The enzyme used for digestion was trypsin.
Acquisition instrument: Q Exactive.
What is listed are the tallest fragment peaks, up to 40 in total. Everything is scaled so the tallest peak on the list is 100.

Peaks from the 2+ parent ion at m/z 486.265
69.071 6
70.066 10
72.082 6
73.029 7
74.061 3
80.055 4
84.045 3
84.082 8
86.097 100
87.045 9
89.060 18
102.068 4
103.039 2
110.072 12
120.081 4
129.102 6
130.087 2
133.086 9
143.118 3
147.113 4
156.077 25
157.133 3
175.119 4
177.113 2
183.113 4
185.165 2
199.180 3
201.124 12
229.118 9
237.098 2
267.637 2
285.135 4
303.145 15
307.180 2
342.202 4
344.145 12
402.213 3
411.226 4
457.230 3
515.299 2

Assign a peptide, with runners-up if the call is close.
IDDIIVFH
Assignment confidence: 99%

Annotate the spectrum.
72.082 V immonium
86.097 L/I immonium
110.072 H immonium
120.081 F immonium
156.077 y1+
201.124 a2+
229.118 b2+
285.135 y2-H2O+
303.145 y2+
342.202 int DII
344.145 b3+
402.213 y3+
457.230 b4+
515.299 y4+

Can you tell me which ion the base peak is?
Peak m/z 86.097 -> L/I immonium: the immonium ion of leucine or isoleucine.

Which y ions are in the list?
y1, y2, y3 and y4.

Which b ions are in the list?
b2, b3 and b4.

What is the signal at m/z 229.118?
Assignment for m/z 229.118: b2+, i.e. the first 2 residues (ID), charge 1+.